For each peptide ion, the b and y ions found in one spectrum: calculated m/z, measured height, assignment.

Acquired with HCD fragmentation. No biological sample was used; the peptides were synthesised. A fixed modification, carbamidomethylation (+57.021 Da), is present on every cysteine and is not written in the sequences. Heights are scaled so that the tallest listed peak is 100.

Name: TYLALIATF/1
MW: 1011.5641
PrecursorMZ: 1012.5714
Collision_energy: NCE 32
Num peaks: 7
166.086 3 y1
265.118 58 b2
267.134 9 y2
378.202 100 b3
449.239 100 b4
562.324 40 b5
675.408 5 b6

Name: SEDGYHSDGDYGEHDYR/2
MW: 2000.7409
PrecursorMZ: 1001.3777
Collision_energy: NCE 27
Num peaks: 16
338.182 100 y2
453.209 8 y3
590.268 17 y4
689.253 33 b6
725.785 58 y12(2+)
807.316 8 y13(2+)
835.827 67 y14(2+)
891.312 25 b8
893.340 42 y15(2+)
939.396 33 y7
1063.360 25 b10
1111.444 33 y9
1226.471 25 y10
1313.503 50 y11
1450.562 25 y12
1664.573 42 b15

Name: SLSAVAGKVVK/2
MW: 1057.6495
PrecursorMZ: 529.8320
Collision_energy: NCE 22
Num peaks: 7
201.123 33 b2
429.774 100 y9(2+)
529.298 50 b6
601.403 50 y6
700.472 33 y7
771.509 17 y8
858.541 67 y9

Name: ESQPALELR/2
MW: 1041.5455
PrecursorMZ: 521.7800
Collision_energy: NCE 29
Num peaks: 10
175.119 4 y1
217.082 1 b2
288.203 10 y2
345.140 2 b3
349.713 25 y6(2+)
417.246 13 y3
530.330 11 y4
601.367 10 y5
698.420 100 y6
826.478 4 y7

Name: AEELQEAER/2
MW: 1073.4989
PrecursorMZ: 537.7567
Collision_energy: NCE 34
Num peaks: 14
175.119 25 y1
201.087 100 b2
304.162 11 y2
316.654 3 y5(2+)
330.130 41 b3
373.196 3 y6(2+)
375.199 36 y3
443.214 4 b4
504.241 58 y4
571.272 2 b5
632.300 87 y5
745.384 73 y6
874.427 93 y7
1003.469 4 y8

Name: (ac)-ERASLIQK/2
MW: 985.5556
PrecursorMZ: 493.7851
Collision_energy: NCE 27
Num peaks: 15
147.113 35 y1
275.171 23 y2
328.162 4 b2
356.703 10 b6(2+)
388.255 6 y3
399.199 1 b3
408.259 11 y7(2+)
420.732 2 b7(2+)
486.231 4 b4
501.340 2 y4
588.372 2 y5
599.315 56 b5
659.409 4 y6
712.399 100 b6
840.457 58 b7

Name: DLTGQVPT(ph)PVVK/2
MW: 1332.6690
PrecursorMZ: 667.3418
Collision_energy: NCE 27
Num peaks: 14
147.113 12 y1
229.118 27 b2
246.181 5 y2
330.166 18 b3
360.688 4 y6(2+)
387.187 4 b4
442.302 33 y4
515.246 16 b5
609.828 6 y11(2+)
614.314 18 b6
720.369 100 y6
819.438 36 y7
1004.518 33 y9
1105.565 15 y10

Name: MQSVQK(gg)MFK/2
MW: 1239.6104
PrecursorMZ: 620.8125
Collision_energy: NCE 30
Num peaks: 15
147.113 14 y1
260.106 36 b2
294.181 15 y2
347.138 10 b3
425.222 9 y3
447.747 1 y6(2+)
491.263 2 y7(2+)
555.292 4 y8(2+)
667.360 16 y4
795.418 21 y5
894.487 15 y6
947.444 2 b7
981.519 100 y7
1094.512 1 b8
1109.577 8 y8

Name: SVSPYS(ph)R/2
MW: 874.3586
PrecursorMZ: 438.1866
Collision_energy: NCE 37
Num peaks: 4
175.119 83 y1
187.108 100 b2
274.140 11 b3
301.620 29 y4(2+)

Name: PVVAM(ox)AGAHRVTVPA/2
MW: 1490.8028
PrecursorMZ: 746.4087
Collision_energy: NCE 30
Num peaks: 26
187.108 100 y2
197.128 50 b2
286.176 7 y3
296.197 35 b3
367.234 17 b4
387.224 4 y4
503.766 13 b10(2+)
514.269 12 b5
553.300 15 b11(2+)
585.307 6 b6
598.814 4 y12(2+)
603.824 78 b12(2+)
642.393 5 y6
648.348 17 y13(2+)
653.358 98 b13(2+)
713.365 4 b8
779.452 16 y7
850.489 7 y8
907.511 26 y9
978.548 25 y10
1105.594 5 b11
1125.583 11 y11
1196.620 18 y12
1206.641 4 b12
1295.689 10 y13
1305.710 30 b13

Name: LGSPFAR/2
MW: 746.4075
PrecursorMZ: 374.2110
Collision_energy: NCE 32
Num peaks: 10
171.113 45 b2
175.119 27 y1
245.642 57 y4(2+)
246.156 15 y2
258.145 7 b3
289.158 3 y5(2+)
393.224 48 y3
490.277 77 y4
577.309 29 y5
634.331 100 y6

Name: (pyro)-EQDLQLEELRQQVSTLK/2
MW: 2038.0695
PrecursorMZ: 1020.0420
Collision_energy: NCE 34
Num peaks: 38
147.113 37 y1
240.098 20 b2
260.197 30 y2
355.125 100 b3
361.245 20 y3
448.277 41 y4
468.209 66 b4
536.827 2 y9(2+)
547.345 11 y5
596.267 30 b5
601.349 4 y10(2+)
618.815 2 b10(2+)
665.870 3 y11(2+)
675.404 3 y6
682.844 1 b11(2+)
709.352 22 b6
722.412 6 y12(2+)
746.873 4 b12(2+)
786.441 10 y13(2+)
796.407 4 b13(2+)
803.462 3 y7
838.394 5 b7
842.983 17 y14(2+)
900.497 2 y15(2+)
959.563 9 y8
967.437 2 b8
1072.647 12 y9
1201.690 12 y10
1236.622 10 b10
1330.733 21 y11
1364.680 7 b11
1443.817 21 y12
1492.739 14 b12
1571.875 8 y13
1591.807 10 b13
1678.839 6 b14
1779.887 6 b15
1892.971 4 b16